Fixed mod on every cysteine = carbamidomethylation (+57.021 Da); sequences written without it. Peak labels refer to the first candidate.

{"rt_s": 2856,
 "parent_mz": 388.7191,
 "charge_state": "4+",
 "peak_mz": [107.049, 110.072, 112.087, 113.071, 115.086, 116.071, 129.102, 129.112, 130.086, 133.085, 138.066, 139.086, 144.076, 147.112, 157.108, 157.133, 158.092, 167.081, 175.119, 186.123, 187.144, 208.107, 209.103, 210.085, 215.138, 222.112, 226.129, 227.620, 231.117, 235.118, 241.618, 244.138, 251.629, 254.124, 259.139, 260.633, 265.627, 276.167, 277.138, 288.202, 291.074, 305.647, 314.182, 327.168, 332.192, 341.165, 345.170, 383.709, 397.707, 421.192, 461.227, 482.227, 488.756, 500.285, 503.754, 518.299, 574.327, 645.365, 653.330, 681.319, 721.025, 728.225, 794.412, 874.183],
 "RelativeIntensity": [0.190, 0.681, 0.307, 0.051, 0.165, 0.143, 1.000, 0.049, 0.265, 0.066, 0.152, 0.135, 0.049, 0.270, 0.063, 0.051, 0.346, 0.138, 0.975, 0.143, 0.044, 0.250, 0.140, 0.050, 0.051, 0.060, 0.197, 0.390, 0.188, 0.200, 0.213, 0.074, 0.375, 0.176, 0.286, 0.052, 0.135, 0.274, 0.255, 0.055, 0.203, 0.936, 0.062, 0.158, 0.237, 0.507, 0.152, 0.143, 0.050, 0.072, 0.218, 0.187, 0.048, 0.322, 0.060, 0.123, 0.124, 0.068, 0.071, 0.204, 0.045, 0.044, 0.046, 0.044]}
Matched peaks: y(1) = 147.112; y(4) = 332.192; y(7) = 574.327; y(8) = 645.365; b(3) = 345.170; b(4) = 482.227; b(4)(2+) = 241.618; b(5)(2+) = 277.138; b(6)(2+) = 305.647; b(7) = 681.319; b(7)(2+) = 341.165; b(8) = 794.412; b(8)(2+) = 397.707; y(1)-18 = 129.102; y(1)-17 = 130.086; y(4)-18 = 314.182; y(6)-17 = 500.285; a(1) = 129.112; a(7) = 653.330; imm. H = 110.072; imm. R-17 = 112.087
Possible identities:
  RMGHAGAIIAGGKGGAK 99%
Mods: none
Elemental formula: C65H114N24O18S
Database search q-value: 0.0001
From protein: Succinate--CoA ligase [ADP/GDP-forming] subunit alpha, mitochondrial (SUCLG1, P53597)
Residues: 296-312
Taxon: Homo sapiens
Measured neutral mass: 1550.847 Da

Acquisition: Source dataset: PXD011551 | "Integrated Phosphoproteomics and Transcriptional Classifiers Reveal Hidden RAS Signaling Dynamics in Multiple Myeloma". The sample under study is from Homo sapiens. Sample conditions: health: multiple myeloma; strain: MM.1S; extract: phosphopeptide enrichment (Fe3+-IMAC). For digestion, trypsin was used. The instrument was Q Exactive Plus, and the fragmentation method was HCD.